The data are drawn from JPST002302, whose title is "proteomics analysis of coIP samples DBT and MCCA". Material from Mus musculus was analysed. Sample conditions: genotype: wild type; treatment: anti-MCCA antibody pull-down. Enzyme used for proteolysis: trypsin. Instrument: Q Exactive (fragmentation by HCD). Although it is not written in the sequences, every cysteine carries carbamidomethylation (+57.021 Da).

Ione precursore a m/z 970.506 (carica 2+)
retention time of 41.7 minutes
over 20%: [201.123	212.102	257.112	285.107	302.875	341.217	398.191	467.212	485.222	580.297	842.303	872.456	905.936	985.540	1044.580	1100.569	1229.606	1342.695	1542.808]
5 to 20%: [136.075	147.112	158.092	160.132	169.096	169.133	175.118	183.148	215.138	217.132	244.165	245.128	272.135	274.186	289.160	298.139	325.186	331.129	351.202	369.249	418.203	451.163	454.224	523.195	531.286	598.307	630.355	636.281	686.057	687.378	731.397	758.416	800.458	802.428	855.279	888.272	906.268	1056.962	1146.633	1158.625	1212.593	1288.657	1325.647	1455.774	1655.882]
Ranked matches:
1. [+26.0157]-EEISLLEDLNQVIENR, 90%
Calculated mass: 1938.9898 Da
Explained intensity: 61%
Bond coverage: 14 of 15
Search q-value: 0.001
Order not shown by the fragments: E1-E2
Fragment matches: y1-NH3 at 158.092, y1 at 175.118, internal-IS at 201.123, a2 at 257.112, y2-NH3 at 272.135, b2 at 285.107, y2 at 289.160, internal-QVI at 341.217, b3 at 398.191, y3 at 418.203, b4-H2O at 467.212, b4 at 485.222, y4 at 531.286, b5-H2O at 580.297, b5 at 598.307, y5 at 630.355, y6 at 758.416, y7 at 872.456, y8 at 985.540, y9 at 1100.569, y10 at 1229.606, y11 at 1342.695, y12 at 1455.774, y13 at 1542.808, y14 at 1655.882